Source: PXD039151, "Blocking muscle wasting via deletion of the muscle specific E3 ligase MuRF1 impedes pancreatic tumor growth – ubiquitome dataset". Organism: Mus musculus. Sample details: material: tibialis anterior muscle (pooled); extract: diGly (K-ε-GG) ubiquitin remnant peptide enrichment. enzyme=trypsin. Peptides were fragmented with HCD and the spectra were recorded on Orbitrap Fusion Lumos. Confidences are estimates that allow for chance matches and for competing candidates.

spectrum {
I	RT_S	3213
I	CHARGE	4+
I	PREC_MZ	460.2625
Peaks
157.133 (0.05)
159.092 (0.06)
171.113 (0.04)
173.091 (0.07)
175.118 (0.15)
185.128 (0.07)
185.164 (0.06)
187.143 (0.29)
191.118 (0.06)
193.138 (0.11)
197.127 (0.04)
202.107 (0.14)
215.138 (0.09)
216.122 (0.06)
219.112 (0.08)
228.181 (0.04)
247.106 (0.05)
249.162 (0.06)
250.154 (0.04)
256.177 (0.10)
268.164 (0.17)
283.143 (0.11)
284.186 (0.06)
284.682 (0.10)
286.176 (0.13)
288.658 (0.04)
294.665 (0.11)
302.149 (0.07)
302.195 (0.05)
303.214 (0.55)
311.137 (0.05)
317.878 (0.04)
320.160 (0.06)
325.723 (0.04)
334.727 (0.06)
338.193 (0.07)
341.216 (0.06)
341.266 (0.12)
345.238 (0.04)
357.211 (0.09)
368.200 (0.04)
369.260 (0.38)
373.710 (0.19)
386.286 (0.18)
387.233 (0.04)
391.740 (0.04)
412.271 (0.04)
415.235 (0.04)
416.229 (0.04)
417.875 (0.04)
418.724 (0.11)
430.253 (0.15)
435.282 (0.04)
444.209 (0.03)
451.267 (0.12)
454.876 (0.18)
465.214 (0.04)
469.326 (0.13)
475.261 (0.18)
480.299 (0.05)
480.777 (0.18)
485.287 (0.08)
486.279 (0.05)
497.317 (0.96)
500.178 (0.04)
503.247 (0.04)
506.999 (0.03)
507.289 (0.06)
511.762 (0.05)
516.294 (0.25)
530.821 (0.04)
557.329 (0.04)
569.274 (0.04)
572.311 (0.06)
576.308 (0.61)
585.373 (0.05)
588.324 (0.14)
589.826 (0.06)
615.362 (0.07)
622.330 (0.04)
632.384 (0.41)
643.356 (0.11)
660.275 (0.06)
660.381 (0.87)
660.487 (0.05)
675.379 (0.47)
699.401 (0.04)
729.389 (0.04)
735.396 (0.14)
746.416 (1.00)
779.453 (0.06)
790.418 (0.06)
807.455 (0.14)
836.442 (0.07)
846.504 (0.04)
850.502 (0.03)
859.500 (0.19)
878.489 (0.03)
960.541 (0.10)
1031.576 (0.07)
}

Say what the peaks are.
157.13 = int(IA-CO) | 173.09 = int(AT) | 185.13 = int(IA) | 191.12 = int(FA-CO) | 219.11 = int(FA) | 228.18 = a2+ | 249.16 = b4++ | 256.18 = b2+ | 286.18 = int(ATI) | 302.15 = int(FAT-H2O) | 320.16 = int(FAT) | 338.19 = y7++ | 341.27 = a3+ | 368.20 = y14++++ | 369.26 = b3+ | 373.71 = y8++ | 430.25 = y9++ | 469.33 = a4+ | 480.30 = b4-NH3+ | 480.78 = y10++ | 497.32 = b4+ | 507.29 = y11-H2O++ | 516.29 = y11++ | 589.83 = y12++ | 643.36 = b5-NH3+ | 660.38 = b5+ | 675.38 = y7+ | 729.39 = y8-NH3+ | 735.40 = y14++ | 746.42 = y8+ | 790.42 = b6-NH3+ | 807.46 = b6+ | 850.50 = a7+ | 859.50 = y9+ | 878.49 = b7+ | 960.54 = y10+ | 1031.58 = y11+

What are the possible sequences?
RVIQYFATIAATGDLAK (0.90)